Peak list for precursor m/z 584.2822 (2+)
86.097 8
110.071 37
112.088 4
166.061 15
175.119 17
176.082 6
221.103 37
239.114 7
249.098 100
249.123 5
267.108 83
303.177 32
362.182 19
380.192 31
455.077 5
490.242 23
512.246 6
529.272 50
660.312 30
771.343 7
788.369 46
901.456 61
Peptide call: EHLQMPEQR (very high)
Chemical formula: C48H78N16O16S
Precursor mass error: -0.3 ppm
Bond coverage: 6 of 8
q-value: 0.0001
Measured neutral mass: 1166.550 Da
Order taken from the database: E1-H2, P6-E7
Labelled peaks: 86.097 (imm. L/I), 110.071 (imm. H), 112.088 (imm. R-NH3), 175.119 (y(1)), 239.114 (a(2)), 249.098 (b(2)-H2O), 267.108 (b(2)), 303.177 (y(2)), 362.182 (b(3)-H2O), 380.192 (b(3)), 490.242 (b(4)-H2O), 512.246 (y(4)-NH3), 529.272 (y(4)), 660.312 (y(5)), 771.343 (y(6)-NH3), 788.369 (y(6)), 901.456 (y(7))

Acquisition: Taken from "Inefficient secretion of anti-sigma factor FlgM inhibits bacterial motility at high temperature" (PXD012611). The origin of the sample is Escherichia coli. Experimental condition: run type: fraction series; material: cells; pool: peptides of all growth temperatures (37°C and 42°C); extract: high pH reversed-phase peptide fraction. The peptides result from digestion with trypsin. Mass spectrometer: Q Exactive.